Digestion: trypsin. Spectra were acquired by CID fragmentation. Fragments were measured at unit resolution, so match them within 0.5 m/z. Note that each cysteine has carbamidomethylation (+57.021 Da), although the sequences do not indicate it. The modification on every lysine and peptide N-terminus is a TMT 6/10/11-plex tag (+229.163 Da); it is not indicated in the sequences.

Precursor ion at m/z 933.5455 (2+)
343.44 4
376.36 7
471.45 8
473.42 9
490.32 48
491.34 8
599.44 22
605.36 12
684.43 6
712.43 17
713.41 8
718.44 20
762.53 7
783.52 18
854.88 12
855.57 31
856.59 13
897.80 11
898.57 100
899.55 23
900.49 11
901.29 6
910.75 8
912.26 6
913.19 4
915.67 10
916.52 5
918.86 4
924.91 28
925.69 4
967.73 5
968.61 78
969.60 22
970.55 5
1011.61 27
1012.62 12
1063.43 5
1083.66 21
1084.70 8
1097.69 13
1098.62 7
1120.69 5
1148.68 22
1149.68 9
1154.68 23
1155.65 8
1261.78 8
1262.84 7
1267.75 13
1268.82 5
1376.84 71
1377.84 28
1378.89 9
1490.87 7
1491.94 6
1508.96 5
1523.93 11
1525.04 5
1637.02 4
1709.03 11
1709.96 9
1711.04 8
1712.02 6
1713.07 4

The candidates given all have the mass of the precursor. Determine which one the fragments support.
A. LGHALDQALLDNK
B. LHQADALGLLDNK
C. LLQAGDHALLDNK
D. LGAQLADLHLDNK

Candidate D: LGAQLADLHLDNK.

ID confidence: firm
Assignments: 376.36 -> y1, 490.32 -> y2, 605.36 -> y3, 718.44 -> y4, 855.57 -> y5, 968.61 -> y6, 1083.66 -> y7, 1154.68 -> y8, 1267.75 -> y9, 1523.93 -> y12, 762.53 -> y12(2+), 343.44 -> b1, 471.45 -> b3, 599.44 -> b4, 712.43 -> b5, 783.52 -> b6, 898.57 -> b7, 1011.61 -> b8, 1148.68 -> b9, 1261.78 -> b10, 1376.84 -> b11, 1490.87 -> b12, 473.42 -> y2-NH3, 684.43 -> a5, 1120.69 -> a9, 924.91 -> parent-H2O(2+), 491.34 -> y2+i, 713.41 -> b5+i, 856.59 -> y5+i, 899.55 -> b7+i, 969.60 -> y6+i, 1012.62 -> b8+i, 1084.70 -> y7+i, 1149.68 -> b9+i, 1155.65 -> y8+i, 1262.84 -> b10+i, 1268.82 -> y9+i, 1491.94 -> b12+i, 1525.04 -> y12+i